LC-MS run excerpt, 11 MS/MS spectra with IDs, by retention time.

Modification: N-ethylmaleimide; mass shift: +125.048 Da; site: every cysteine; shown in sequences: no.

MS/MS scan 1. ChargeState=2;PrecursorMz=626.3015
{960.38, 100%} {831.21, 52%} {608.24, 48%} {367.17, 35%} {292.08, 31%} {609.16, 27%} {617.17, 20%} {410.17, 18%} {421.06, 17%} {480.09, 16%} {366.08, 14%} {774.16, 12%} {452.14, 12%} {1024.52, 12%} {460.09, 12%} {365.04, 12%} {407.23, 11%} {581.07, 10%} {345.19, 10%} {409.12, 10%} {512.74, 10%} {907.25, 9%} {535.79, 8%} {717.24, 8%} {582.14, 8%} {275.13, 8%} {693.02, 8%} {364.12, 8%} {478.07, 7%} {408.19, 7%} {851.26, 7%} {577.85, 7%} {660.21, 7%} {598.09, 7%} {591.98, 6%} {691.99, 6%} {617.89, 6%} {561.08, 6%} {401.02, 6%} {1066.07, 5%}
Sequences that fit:
1. YQEGGGSIDGLR (near certain)
Chemical formula: C52H82N16O20; Stretches of unproven order: Y1-Q2, S7-D9, G10-R12
Explained peaks: 275.13 b_2-NH3; 292.08 b_2; 345.19 y_3; 407.23 y_9-H2O++; 421.06 b_3; 460.09 y_4 or b_4-H2O; 478.07 b_4; 535.79 y_11-H2O++; 591.98 b_6; 617.17 parent-H2O++; 660.21 y_6; 717.24 y_7; 774.16 y_8 or b_8-H2O; 831.21 y_9; 907.25 b_9; 960.38 y_10

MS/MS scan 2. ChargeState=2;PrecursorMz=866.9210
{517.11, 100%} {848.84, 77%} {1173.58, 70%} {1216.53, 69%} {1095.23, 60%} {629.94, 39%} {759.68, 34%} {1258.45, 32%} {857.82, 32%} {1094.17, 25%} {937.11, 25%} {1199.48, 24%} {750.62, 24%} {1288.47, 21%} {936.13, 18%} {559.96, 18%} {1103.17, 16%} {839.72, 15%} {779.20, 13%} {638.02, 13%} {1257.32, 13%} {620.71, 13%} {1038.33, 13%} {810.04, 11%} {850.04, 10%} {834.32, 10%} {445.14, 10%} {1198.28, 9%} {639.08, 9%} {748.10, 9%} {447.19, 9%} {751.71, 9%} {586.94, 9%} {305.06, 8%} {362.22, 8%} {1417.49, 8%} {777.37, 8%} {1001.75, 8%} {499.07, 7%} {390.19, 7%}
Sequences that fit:
1. ITTEDPQNGFLPDTGK (near certain)
Chemical formula: C75H117N19O28; Stretches of unproven order: I1-T2, P6-N8, P12-D13, T14-K16
Explained peaks: 305.06 y_3; 445.14 b_4; 499.07 y_5-H2O; 517.11 y_5; 559.96 b_5; 629.94 y_6; 759.68 y_14++; 777.37 y_7; 834.32 y_8; 857.82 parent-H2O++; 1103.17 b_10; 1173.58 y_11; 1198.28 b_11-H2O; 1199.48 b_11-NH3; 1216.53 b_11; 1288.47 y_12; 1417.49 y_13

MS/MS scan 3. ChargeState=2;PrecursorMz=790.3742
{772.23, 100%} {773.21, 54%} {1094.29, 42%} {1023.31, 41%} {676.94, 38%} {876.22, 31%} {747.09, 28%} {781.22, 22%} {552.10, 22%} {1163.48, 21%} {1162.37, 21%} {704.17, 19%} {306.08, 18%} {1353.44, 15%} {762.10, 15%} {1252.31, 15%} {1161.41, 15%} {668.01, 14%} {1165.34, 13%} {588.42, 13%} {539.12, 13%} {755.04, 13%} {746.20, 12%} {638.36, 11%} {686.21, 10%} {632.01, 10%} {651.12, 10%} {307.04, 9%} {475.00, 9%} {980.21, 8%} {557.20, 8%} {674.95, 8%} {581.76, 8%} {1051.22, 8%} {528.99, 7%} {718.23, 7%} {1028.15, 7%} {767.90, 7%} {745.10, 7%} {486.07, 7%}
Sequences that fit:
1. LLTSAAFEDCQTR (near certain)
Chemical formula: C67H106N18O24S; Stretches of unproven order: C10-R13
Explained peaks: 486.07 b_5; 557.20 b_6; 632.01 y_4; 676.94 y_11++; 686.21 b_7-H2O; 704.17 b_7; 747.09 y_5; 781.22 parent-H2O++; 876.22 y_6; 1023.31 y_7; 1094.29 y_8; 1165.34 y_9; 1252.31 y_10; 1353.44 y_11

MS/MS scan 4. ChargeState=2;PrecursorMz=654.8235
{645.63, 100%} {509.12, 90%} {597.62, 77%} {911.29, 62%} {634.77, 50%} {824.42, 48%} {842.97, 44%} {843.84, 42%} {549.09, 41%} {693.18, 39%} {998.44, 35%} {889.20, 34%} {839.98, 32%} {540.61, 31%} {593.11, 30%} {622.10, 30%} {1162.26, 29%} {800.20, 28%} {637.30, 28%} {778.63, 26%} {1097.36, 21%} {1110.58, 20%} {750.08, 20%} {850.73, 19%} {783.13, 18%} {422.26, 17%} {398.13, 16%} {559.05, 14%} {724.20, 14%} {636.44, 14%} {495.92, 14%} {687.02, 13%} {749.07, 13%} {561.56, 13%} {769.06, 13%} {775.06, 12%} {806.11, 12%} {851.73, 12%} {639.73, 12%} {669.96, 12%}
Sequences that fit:
1. NPWAM[+15.9949]ALSFQK (near certain)
Chemical formula: C60H89N15O16S; Stretches of unproven order: A4-M5, S8-Q10
Explained peaks: 398.13 b_3; 509.12 y_4; 549.09 y_9++; 597.62 y_10++; 622.10 y_5; 645.63 parent-H2O++; 687.02 b_6; 693.18 y_6; 783.13 b_7-NH3; 800.20 b_7; 911.29 y_8; 1097.36 y_9; 1162.26 b_10

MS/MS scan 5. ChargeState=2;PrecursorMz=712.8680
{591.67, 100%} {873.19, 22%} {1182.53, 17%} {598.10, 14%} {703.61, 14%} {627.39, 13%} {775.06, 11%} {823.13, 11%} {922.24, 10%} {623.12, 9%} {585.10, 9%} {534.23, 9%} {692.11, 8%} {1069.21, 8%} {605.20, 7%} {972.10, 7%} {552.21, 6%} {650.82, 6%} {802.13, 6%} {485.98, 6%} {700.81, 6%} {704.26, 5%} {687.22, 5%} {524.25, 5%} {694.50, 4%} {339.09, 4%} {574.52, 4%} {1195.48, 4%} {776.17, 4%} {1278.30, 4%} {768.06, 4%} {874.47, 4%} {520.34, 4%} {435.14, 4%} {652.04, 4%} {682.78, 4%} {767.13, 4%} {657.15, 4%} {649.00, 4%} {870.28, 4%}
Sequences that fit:
1. EIPIVADYYVDK (near certain)
Chemical formula: C67H101N13O21; Stretches of unproven order: E1-I2, P3-V5, Y8-K12
Explained peaks: 435.14 b_4-H2O; 534.23 b_5-H2O; 552.21 b_5; 591.67 y_10++; 605.20 b_6-H2O; 623.12 b_6; 687.22 y_5; 703.61 parent-H2O++; 802.13 y_6; 873.19 y_7; 1182.53 y_10

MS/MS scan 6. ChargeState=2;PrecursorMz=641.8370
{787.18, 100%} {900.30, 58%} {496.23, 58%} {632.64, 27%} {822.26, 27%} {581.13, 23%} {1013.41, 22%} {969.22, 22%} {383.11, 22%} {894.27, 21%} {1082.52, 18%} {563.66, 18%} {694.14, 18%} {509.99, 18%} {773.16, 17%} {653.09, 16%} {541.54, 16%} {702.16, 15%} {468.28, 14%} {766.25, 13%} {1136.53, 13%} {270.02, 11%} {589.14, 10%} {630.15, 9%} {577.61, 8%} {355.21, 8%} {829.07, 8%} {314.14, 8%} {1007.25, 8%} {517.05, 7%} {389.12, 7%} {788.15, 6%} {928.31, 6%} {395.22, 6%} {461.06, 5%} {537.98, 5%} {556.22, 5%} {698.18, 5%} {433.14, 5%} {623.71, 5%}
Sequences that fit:
1. AELFQIADTFK (near certain)
Chemical formula: C60H91N13O18; Stretches of unproven order: A1-E2, T9-F10
Explained peaks: 314.14 b_3; 395.22 y_3; 433.14 a_4; 461.06 b_4; 509.99 y_4; 541.54 y_9++; 581.13 y_5; 589.14 b_5; 632.64 parent-H2O++; 694.14 y_6; 702.16 b_6; 773.16 b_7; 822.26 y_7; 969.22 y_8; 1082.52 y_9; 1136.53 b_10

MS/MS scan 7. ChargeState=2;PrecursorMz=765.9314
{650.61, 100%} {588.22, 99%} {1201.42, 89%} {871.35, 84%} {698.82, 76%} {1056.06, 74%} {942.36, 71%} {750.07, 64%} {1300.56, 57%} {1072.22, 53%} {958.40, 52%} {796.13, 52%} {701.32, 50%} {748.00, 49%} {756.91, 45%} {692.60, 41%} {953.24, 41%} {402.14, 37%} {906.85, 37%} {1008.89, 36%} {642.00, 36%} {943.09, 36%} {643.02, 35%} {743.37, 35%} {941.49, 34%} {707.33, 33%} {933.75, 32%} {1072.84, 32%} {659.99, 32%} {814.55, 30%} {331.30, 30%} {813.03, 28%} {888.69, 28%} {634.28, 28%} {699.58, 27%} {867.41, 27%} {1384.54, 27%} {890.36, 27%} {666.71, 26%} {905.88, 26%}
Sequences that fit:
1. MVVENSGLLSVAALK (near certain)
Chemical formula: C67H119N17O21S; Stretches of unproven order: M1-V2, E4-N5, S10-V11, A12-L14
Explained peaks: 402.14 y_4; 588.22 y_6; 650.61 y_13++; 659.99 b_6; 701.32 y_7; 756.91 parent-H2O++; 814.55 y_8; 871.35 y_9; 958.40 y_10; 1201.42 y_12; 1300.56 y_13; 1384.54 b_14

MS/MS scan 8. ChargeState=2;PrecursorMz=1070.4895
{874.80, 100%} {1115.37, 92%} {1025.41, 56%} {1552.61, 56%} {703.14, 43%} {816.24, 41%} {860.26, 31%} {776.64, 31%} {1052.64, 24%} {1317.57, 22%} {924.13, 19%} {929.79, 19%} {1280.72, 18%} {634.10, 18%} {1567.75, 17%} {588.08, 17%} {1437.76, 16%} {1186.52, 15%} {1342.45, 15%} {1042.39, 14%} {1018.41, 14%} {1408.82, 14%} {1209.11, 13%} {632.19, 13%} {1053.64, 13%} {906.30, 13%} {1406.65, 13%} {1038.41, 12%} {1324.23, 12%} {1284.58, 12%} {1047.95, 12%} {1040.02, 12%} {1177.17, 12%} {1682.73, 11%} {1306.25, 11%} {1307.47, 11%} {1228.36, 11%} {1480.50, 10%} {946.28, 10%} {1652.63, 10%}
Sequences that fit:
1. LNDDDSYMQEIIAEDIQK (near certain)
Chemical formula: C90H142N22O36S; Stretches of unproven order: L1-D4, Q9-I11, E14-K18
Explained peaks: 632.19 y_5; 703.14 y_6; 816.24 y_7; 1186.52 y_10; 1317.57 y_11; 1324.23 b_11; 1437.76 b_12; 1480.50 y_12; 1567.75 y_13; 1682.73 y_14

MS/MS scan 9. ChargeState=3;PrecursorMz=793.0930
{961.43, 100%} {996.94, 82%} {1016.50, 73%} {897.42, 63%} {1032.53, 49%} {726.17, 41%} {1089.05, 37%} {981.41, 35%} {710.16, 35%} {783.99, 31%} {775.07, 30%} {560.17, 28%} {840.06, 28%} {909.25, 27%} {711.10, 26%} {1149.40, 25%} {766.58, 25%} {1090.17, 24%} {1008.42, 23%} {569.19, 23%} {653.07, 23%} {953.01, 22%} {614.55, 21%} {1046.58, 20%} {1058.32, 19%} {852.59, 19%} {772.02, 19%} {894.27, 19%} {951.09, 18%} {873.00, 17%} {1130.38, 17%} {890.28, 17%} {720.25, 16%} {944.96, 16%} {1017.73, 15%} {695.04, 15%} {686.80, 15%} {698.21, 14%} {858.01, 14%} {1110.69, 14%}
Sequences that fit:
1. LSLAAQNFLNRPTDYIAQVSR (near certain)
Chemical formula: C105H169N31O32; Stretches of unproven order: L1-S2, F8-L9, N10-R11, P12-I16, Q18-R21
Explained peaks: 560.17 y_5; 698.21 b_7; 710.16 y_12++; 897.42 y_15++; 944.96 b_17++; 961.43 y_16++; 996.94 y_17++; 1032.53 y_18++; 1089.05 y_19++; 1149.40 y_10

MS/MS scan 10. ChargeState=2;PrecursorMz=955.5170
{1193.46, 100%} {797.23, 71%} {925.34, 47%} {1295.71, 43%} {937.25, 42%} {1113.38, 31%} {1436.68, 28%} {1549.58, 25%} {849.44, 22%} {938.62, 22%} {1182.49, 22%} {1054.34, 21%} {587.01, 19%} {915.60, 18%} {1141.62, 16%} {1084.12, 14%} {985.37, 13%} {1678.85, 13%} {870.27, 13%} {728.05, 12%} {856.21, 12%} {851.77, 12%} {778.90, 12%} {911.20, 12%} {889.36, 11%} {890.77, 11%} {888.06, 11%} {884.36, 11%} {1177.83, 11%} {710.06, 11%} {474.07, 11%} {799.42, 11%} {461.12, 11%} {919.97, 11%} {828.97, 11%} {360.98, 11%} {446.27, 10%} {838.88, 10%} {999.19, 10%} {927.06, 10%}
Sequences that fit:
1. TADLDVLQEQPLLIEGR (near certain)
Chemical formula: C83H140N22O29; Stretches of unproven order: T1-V6, P11-L12, G16-R17
Explained peaks: 360.98 y_3; 474.07 y_4; 587.01 y_5; 710.06 b_7-H2O; 728.05 b_7; 797.23 y_7; 856.21 b_8; 925.34 y_8; 985.37 b_9; 1054.34 y_9; 1113.38 b_10; 1182.49 y_10; 1193.46 b_11-NH3; 1295.71 y_11; 1436.68 b_13; 1549.58 b_14; 1678.85 b_15

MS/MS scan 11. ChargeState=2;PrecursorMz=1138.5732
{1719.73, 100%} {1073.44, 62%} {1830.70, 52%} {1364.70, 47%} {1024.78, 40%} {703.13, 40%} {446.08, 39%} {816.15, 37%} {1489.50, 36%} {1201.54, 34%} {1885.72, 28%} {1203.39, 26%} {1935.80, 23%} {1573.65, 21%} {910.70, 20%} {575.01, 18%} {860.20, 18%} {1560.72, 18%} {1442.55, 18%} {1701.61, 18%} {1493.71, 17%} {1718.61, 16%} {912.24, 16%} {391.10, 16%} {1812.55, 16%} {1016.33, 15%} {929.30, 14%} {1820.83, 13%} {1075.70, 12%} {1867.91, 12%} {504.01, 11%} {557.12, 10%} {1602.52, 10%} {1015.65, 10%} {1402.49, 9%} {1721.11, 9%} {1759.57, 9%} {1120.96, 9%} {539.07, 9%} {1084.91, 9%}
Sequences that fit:
1. VQIDTPEEYQGSIIQALSER (near certain)
Chemical formula: C98H158N26O36; Stretches of unproven order: V1-Q2, P6-E7, S18-R20
Explained peaks: 391.10 y_3; 504.01 y_4; 539.07 b_5-H2O; 557.12 b_5; 575.01 y_5; 703.13 y_6; 816.15 y_7; 860.20 y_15++; 910.70 y_16++; 912.24 b_8; 929.30 y_8; 1016.33 y_9; 1024.78 y_18++; 1073.44 y_10; 1201.54 y_11; 1203.39 b_10; 1364.70 y_12; 1442.55 b_13-H2O; 1493.71 y_13; 1573.65 b_14; 1701.61 b_15; 1719.73 y_15; 1820.83 y_16; 1867.91 b_17-H2O; 1885.72 b_17; 1935.80 y_17

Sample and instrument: Protease used: trypsin. The instrument in this experiment was Orbitrap Fusion Lumos; ions were fragmented by CID. Fragment tolerance: 0.5 m/z.